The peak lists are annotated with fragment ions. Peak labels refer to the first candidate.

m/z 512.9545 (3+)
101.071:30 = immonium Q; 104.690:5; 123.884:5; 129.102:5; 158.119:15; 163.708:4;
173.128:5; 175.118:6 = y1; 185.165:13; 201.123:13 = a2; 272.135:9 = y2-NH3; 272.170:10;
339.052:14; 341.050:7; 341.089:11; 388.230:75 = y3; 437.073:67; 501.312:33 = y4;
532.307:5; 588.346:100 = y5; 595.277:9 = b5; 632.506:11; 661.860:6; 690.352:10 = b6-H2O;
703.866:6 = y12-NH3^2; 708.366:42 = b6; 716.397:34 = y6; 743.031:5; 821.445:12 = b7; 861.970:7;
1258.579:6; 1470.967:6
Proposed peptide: IDQHTLLQSIVNR (0.99)
PTMs: none
Monoisotopic mass: 1535.8420 Da
Precursor error: -0.2 ppm
Bond coverage: 7 of 12
Protein: Trinucleotide repeat-containing gene 6A protein (TNRC6A, Q8NDV7)
Measured neutral mass: 1535.842 Da
Order not fixed by the main ion series: I1-T5, V11-N12

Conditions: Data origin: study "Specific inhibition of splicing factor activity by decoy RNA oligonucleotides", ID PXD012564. The sample originates from Homo sapiens. The sample: strain: HEK293; material: nuclear extract; extract: biotinylated RNA oligonucleotide pull-down. The peptides result from digestion with trypsin. The peptides were measured on Q Exactive. Fragment m/z values are singly charged equivalents where a charge could be assigned, and as recorded otherwise.